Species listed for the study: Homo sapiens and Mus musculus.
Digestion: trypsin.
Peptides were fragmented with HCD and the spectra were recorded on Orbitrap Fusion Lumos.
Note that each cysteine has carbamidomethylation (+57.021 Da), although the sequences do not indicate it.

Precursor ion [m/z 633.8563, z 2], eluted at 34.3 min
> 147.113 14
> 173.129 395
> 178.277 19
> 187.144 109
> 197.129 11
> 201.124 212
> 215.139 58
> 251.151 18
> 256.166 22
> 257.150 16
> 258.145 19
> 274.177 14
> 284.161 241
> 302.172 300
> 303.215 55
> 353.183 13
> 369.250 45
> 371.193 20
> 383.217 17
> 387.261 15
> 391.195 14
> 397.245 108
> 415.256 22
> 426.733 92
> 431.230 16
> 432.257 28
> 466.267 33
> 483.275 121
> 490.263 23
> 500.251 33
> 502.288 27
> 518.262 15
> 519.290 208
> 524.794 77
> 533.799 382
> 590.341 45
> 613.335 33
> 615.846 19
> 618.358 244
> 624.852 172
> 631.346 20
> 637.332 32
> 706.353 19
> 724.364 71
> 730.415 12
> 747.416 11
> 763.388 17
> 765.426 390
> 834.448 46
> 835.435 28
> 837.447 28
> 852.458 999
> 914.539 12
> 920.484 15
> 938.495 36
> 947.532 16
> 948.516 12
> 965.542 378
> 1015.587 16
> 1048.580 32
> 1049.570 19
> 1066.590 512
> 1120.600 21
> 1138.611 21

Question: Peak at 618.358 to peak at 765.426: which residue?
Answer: Delta = 147.068; match: phenylalanine (F) (residue mass 147.068).

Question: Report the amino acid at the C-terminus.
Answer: Lysine, written K.

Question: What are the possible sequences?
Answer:
1. SLTLSFVSERK: 99%

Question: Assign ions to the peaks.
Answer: 147.11 (y1); 303.22 (y2); 432.26 (y3); 519.29 (y4); 618.36 (y5); 765.43 (y6); 383.22 (y6²⁺); 852.46 (y7); 426.73 (y7²⁺); 965.54 (y8); 483.28 (y8²⁺); 1066.59 (y9); 533.80 (y9²⁺); 590.34 (y10²⁺); 201.12 (b2); 302.17 (b3); 415.26 (b4); 502.29 (b5); 1120.60 (b10); 747.42 (y6-H2O); 834.45 (y7-H2O); 835.44 (y7-NH3); 947.53 (y8-H2O); 948.52 (y8-NH3); 1048.58 (y9-H2O); 1049.57 (y9-NH3); 524.79 (y9-H2O²⁺); 284.16 (b3-H2O); 397.25 (b4-H2O); 631.35 (b6-H2O); 730.42 (b7-H2O); 173.13 (a2); 274.18 (a3); 387.26 (a4); 624.85 (precursor-H2O²⁺); 187.14 (LT-CO internal); 197.13 (LT-H2O internal); 215.14 (LT internal)